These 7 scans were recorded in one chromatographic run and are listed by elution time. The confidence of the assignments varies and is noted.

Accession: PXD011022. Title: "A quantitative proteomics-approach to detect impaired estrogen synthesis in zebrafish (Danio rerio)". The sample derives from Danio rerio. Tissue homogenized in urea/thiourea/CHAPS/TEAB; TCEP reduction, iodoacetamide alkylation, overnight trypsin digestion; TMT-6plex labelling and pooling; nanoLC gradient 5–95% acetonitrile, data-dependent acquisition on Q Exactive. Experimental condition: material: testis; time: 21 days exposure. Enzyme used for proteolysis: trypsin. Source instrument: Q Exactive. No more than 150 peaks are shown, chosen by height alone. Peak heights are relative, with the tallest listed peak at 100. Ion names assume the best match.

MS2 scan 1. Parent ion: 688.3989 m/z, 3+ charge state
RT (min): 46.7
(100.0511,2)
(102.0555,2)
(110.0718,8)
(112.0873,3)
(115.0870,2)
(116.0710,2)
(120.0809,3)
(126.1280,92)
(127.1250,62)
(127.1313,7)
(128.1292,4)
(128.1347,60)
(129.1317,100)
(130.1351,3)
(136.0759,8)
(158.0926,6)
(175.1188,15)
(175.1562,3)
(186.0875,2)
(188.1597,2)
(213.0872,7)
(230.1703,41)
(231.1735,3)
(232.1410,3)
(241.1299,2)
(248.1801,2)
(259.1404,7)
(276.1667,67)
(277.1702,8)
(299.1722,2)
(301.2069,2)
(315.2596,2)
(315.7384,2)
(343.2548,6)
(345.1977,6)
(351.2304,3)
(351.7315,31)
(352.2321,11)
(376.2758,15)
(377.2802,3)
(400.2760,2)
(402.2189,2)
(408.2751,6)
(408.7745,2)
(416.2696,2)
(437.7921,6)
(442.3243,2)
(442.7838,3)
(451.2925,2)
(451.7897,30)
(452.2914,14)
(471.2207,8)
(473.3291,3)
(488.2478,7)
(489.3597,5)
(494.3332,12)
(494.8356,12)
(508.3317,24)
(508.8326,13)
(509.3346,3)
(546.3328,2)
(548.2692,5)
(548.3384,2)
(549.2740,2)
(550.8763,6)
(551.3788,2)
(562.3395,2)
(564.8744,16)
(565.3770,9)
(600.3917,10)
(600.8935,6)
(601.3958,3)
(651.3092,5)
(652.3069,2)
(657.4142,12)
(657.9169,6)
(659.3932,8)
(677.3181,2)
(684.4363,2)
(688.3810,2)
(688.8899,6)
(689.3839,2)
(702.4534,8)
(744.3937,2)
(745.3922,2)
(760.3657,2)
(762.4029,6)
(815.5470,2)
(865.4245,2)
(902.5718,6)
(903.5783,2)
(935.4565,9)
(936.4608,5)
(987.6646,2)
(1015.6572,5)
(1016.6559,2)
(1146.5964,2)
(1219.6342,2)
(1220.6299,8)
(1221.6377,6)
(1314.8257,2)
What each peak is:
175.1188 → y1
276.1667 → y2
488.2478 → y4
651.3092 → y5
935.4565 → y8
702.4534 → b2
351.7315 → b2^2
815.5470 → b3
408.2751 → b3^2
902.5718 → b4
451.7897 → b4^2
1015.6572 → b5
508.3317 → b5^2
564.8744 → b6^2
600.3917 → b7^2
657.4142 → b8^2
158.0926 → y1-NH3
259.1404 → y2-NH3
471.2207 → y4-NH3
442.7838 → b4-H2O^2
987.6646 → a5
186.0875 → internal-AN
213.0872 → internal-PD
299.1722 → internal-IAN
112.0873 → Imm-R-NH3
136.0759 → Imm-Y
230.1703 → whole tag
126.1280 → tag reporter
127.1250 → tag reporter
127.1313 → tag reporter
128.1292 → tag reporter
128.1347 → tag reporter
129.1317 → tag reporter
130.1351 → tag reporter
231.1735 → whole tag 13C
277.1702 → y2 13C
352.2321 → b2^2 13C
408.7745 → b3^2 13C
452.2914 → b4^2 13C
508.8326 → b5^2 13C
509.3346 → b5^2 13C2
565.3770 → b6^2 13C
600.8935 → b7^2 13C
601.3958 → b7^2 13C2
652.3069 → y5 13C
657.9169 → b8^2 13C
903.5783 → b4 13C
936.4608 → y8 13C
1016.6559 → b5 13C
Putative peptide: [TMT6plex]-K[TMT6plex]DISLIANVYPDTR
P(correct): 0.99

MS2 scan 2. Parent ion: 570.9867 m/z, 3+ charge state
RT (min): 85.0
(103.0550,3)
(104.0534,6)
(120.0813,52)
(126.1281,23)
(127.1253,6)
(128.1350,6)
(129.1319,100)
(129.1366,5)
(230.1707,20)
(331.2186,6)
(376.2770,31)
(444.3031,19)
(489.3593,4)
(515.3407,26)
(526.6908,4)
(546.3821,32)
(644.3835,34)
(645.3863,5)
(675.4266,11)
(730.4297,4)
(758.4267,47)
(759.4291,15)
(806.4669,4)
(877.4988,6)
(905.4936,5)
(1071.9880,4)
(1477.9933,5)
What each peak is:
376.2770 → y1
489.3593 → y2
546.3821 → y3
675.4266 → y4
806.4669 → y5
331.2186 → b1
444.3031 → b2
515.3407 → b3
644.3835 → b4
758.4267 → b5
905.4936 → b6
730.4297 → a5
877.4988 → a6
104.0534 → Imm-M
120.0813 → Imm-F
230.1707 → whole tag
126.1281 → tag reporter
127.1253 → tag reporter
128.1350 → tag reporter
129.1319 → tag reporter
129.1366 → tag reporter
645.3863 → b4 13C
759.4291 → b5 13C
Putative peptide: [TMT6plex]-TLAENFMEGLK[TMT6plex]
P(correct): 0.99

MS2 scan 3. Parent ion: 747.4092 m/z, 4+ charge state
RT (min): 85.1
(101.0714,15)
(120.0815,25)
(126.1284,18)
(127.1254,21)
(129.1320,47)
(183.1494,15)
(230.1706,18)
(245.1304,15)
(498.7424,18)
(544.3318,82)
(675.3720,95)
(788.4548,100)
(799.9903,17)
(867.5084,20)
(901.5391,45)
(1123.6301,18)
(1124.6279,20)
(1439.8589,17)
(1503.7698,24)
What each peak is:
867.5084 → y7
1123.6301 → y10
1503.7698 → y14
544.3318 → b3
675.3720 → b4
788.4548 → b5
901.5391 → b6
245.1304 → internal-ML
101.0714 → Imm-Q
120.0815 → Imm-F
230.1706 → whole tag
126.1284 → tag reporter
127.1254 → tag reporter
129.1320 → tag reporter
1124.6279 → y10 13C
Putative peptide: [TMT6plex]-VSQMLILPPFQGEGHGAQLLETVHR
P(correct): 0.90

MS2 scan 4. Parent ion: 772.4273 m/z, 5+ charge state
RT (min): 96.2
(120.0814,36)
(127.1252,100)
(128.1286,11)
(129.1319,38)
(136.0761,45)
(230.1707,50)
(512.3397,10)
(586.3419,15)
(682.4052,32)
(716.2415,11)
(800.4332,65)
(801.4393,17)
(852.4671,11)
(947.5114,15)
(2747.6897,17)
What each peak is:
852.4671 → y5
682.4052 → y8^2
586.3419 → b3
800.4332 → b5
947.5114 → b6
512.3397 → internal-PGK[TMT6plex]
120.0814 → Imm-F
136.0761 → Imm-Y
230.1707 → whole tag
127.1252 → tag reporter
128.1286 → tag reporter
129.1319 → tag reporter
801.4393 → b5 13C
Putative peptide: [TMT6plex]-LNEVDFYEPFMDK[TMT6plex]PVVIPGK[TMT6plex]PYSEK[TMT6plex]
P(correct): 0.60

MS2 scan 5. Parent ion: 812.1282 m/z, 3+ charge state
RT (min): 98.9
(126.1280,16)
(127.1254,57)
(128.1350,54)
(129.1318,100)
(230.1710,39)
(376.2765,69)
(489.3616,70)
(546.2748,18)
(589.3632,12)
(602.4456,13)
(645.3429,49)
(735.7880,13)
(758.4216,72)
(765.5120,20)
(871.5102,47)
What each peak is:
376.2765 → y1
489.3616 → y2
602.4456 → y3
765.5120 → y4
546.2748 → b3
645.3429 → b4
758.4216 → b5
871.5102 → b6
230.1710 → whole tag
126.1280 → tag reporter
127.1254 → tag reporter
128.1350 → tag reporter
129.1318 → tag reporter
Putative peptide: [TMT6plex]-DNSVLLQGLNPGTMYIIK[TMT6plex]
P(correct): 0.90

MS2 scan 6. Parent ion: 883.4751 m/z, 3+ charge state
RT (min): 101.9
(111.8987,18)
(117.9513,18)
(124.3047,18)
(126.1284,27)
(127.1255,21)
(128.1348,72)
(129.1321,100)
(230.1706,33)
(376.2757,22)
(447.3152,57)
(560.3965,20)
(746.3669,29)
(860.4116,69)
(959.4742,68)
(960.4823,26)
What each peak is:
376.2757 → y1
447.3152 → y2
560.3965 → y3
746.3669 → b4
860.4116 → b5
959.4742 → b6
230.1706 → whole tag
126.1284 → tag reporter
127.1255 → tag reporter
128.1348 → tag reporter
129.1321 → tag reporter
960.4823 → b6 13C
Putative peptide: [TMT6plex]-WNTDNVLTTEVTLEDQLAK[TMT6plex]
P(correct): 0.90

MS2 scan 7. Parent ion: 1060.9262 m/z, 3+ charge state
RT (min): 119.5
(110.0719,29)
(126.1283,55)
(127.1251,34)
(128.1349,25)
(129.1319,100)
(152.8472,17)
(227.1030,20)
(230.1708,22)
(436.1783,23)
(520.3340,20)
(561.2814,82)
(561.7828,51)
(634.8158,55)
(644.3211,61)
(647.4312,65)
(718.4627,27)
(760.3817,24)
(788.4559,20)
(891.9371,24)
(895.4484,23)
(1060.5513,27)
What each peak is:
647.4312 → y4
718.4627 → y5
644.3211 → b4
561.2814 → b9^2
634.8158 → b10^2
895.4484 → b7-H2O
227.1030 → internal-PE
110.0719 → Imm-H
230.1708 → whole tag
126.1283 → tag reporter
127.1251 → tag reporter
128.1349 → tag reporter
129.1319 → tag reporter
561.7828 → b9^2 13C
Putative peptide: [TMT6plex]-NDANPATHAFVTSPEIVTALAIAGTLK[TMT6plex]
P(correct): 0.60